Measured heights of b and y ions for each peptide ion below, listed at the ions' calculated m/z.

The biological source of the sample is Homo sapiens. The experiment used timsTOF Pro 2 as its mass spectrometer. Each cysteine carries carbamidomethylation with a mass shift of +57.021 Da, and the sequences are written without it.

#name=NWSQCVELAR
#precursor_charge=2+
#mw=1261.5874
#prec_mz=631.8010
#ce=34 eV
        MZ       Int. annotation
================================
   246.156         14         y2
   301.130         26         b2
   359.240         10         y3
   388.162          9         b3
   488.283         22         y4
   516.220         13         b4
   587.351         23         y5
   676.251          9         b5
   747.382         33         y6
   875.440         16         y7
   962.472        100         y8
  1148.552         11         y9

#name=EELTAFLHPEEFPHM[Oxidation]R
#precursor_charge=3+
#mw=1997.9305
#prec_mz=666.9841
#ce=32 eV
        MZ       Int. annotation
================================
   259.092         84         b2
   459.213         48         y3
   556.266         45         y4
   598.269        100       y9²⁺
   703.334         17         y5
   728.346         19      y11²⁺
   763.864         74      y12²⁺
   770.870         74      b13²⁺
   814.388         57      y13²⁺
   912.917         19      b15²⁺
   935.451         83      y15²⁺
  1058.472         48         y8

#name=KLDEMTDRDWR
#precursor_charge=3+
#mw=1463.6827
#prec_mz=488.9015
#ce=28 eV
        MZ       Int. annotation
================================
   316.667         38       y4²⁺
   361.198        100         y2
   417.189         12       b7²⁺
   476.225         11         y3
   486.256          6         b4
   490.224         45       y7²⁺
   552.753         19       b9²⁺
   554.746         23       y8²⁺
   612.259         53       y9²⁺
   617.296         16         b5
   632.326         26         y4
   668.801         31      y10²⁺

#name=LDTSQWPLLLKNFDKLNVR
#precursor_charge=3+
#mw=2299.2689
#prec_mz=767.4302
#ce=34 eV
        MZ       Int. annotation
================================
   274.187         65         y2
   315.208         48       y5²⁺
   330.166         15         b3
   417.198         47         b4
   503.277         72       y8²⁺
   545.257         27         b5
   567.325         80       y9²⁺
   623.867         55      y10²⁺
   629.409         13         y5
   680.409         52      y11²⁺
   731.336         38         b6
   736.951        100      y12²⁺
   744.436         70         y6
   785.477         79      y13²⁺
   878.517         52      y14²⁺
   941.473         29         b8
   942.546         38      y15²⁺
   986.062         87      y16²⁺
  1005.548         26         y8
  1036.586         13      y17²⁺
  1094.100         28      y18²⁺
  1133.643         24         y9
  1246.727         13        y10
  1359.811         13        y11

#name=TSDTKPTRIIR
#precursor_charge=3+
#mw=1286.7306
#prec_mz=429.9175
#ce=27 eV
        MZ       Int. annotation
================================
   304.114         21         b3
   366.182         11       b7²⁺
   378.248         62       y6²⁺
   401.287          9         y3
   442.295         33       y7²⁺
   492.819        100       y8²⁺
   550.333         59       y9²⁺
   593.849         27      y10²⁺
   630.309         16         b6
   755.489         10         y6

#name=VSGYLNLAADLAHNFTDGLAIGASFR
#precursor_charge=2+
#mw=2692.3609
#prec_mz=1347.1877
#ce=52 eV
        MZ       Int. annotation
================================
   480.257         86         y4
   537.278         35         y5
   891.505         92         y9
  1004.505        100        b10
  1254.648         59        y12
  1505.750         27        y14
  1576.787         27        y15

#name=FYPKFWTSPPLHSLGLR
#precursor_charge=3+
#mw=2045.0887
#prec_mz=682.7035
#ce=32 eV
        MZ       Int. annotation
================================
   311.139         41         b2
   446.772         80       y8²⁺
   458.309         85         y4
   495.298        100       y9²⁺
   538.814         18      y10²⁺
   545.341         61         y5
   589.338         65      y11²⁺
   626.313         33      b10²⁺
   682.378         17      y12²⁺
   682.399         33         y6
   683.355         64         b5
   755.912         70      y13²⁺
   795.484         76         y7
   819.959         64      y14²⁺
   868.486         39      y15²⁺
   892.536         17         y8
   950.017         17      y16²⁺
   989.589         62         y9
  1057.514         15         b8
  1177.669         95        y11

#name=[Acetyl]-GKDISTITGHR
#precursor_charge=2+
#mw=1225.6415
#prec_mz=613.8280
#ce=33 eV
        MZ       Int. annotation
================================
   228.134         45         b2
   312.178          9         y2
   343.161         43         b3
   369.199         58         y3
   456.245         21         b4
   470.247         54         y4
   543.277         23         b5
   583.331         35         y5
   644.325         21         b6
   684.379         44         y6
   771.411        100         y7
   884.495         21         y8
   999.522         36         y9

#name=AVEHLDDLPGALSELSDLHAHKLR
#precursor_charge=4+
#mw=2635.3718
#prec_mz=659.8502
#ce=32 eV
        MZ       Int. annotation
================================
   381.230         67       y6²⁺
   390.680         92       b7²⁺
   437.772         30       y7²⁺
   495.286         28       y8²⁺
   524.259         58      b10²⁺
   538.802         24       y9²⁺
   550.298         44         b5
   553.357         45         y4
   595.344         52      y10²⁺
   624.394         39         y5
   659.865         42      y11²⁺
   665.325         67         b6
   703.381         62      y12²⁺
   759.923         42      y13²⁺
   761.453         10         y6
   780.352         39         b7
   795.442         40      y14²⁺
   823.952         10      y15²⁺
   872.479         54      y16²⁺
   874.537         40         y7
   893.436        100         b8
   989.564         10         y8
  1047.510         24        b10
  1076.596         64         y9
  1118.548         40        b11
  1231.637         20      b23²⁺
  1318.723         10        y11

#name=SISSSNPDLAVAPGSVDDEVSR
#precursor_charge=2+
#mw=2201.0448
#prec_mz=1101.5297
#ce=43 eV
        MZ       Int. annotation
================================
   576.262         61         b6
   673.315         54         b7
   788.342         28         b8
   819.384         13         y7
   901.426         29         b9
   906.416         11         y8
   963.438         13         y9
   972.463         28        b10
  1060.491         57        y10
  1071.532         30        b11
  1131.528        100        y11
  1142.569         56        b12
  1230.596         41        y12
  1301.633         17        y13
  1414.717         26        y14
  1626.797         15        y16

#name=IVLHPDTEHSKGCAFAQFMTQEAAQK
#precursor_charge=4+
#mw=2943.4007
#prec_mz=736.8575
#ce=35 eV
        MZ       Int. annotation
================================
   417.246         48         y4
   453.721         23       y8²⁺
   463.303         12         b4
   546.288         58         y5
   674.347         38         y6
   737.859        100      b13²⁺
   775.394         49         y7
   882.430         37      b16²⁺
   906.435         39         y8
   946.460         54      b17²⁺
  1019.994         35      b18²⁺
  1053.503         66         y9

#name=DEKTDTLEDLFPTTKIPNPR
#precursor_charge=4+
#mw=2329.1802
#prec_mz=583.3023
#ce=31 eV
        MZ       Int. annotation
================================
   245.077         31         b2
   373.172         17         b3
   463.775         42       y8²⁺
   483.267         67         y4
   512.301        100       y9²⁺
   585.835         17      y10²⁺
   589.246         41         b5
   596.352         59         y5
   690.294         64         b6
   699.891         50      y12²⁺
   724.446         34         y6
   764.412         75      y13²⁺
   926.542         92         y8
  1023.595         78         y9
  1047.448         62         b9

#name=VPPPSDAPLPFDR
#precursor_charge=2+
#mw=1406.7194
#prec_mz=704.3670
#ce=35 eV
        MZ       Int. annotation
================================
   534.267         52         y4
   647.351         67         y5
   744.404         65         y6
   815.441         50         y7
  1017.500        100         y9
  1114.553         24        y10
  1211.605         29        y11
  1233.615         27        b12

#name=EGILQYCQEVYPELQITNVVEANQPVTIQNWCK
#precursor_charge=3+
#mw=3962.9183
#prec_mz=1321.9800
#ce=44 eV
        MZ       Int. annotation
================================
   300.155         15         b3
   307.143         40         y2
   413.239         37         b4
   493.223         29         y3
   541.298         14         b5
   607.266         11         y4
   704.361         68         b6
   729.862         11      y12²⁺
   735.324         23         y5
   794.383         25      y13²⁺
   843.917         14      y14²⁺
   848.408         46         y6
   864.392         45         b7
   949.456         33         y7
   950.473         80      y16²⁺
   992.451         53         b8
  1000.997         29      y17²⁺
  1057.539         25      y18²⁺
  1121.493         15         b9
  1121.568         14      y19²⁺
  1145.577         32         y9
  1220.562         57        b10
  1273.636         11        y10
  1291.158         24      y22²⁺
  1372.689         82      y23²⁺
  1383.625        100        b11
  1387.679         40        y11
  1422.224         13      y24²⁺
  1458.716         26        y12
  1587.758         24        y13
  1609.720         11        b13
  1630.789         41      y27²⁺
  1686.827         47        y14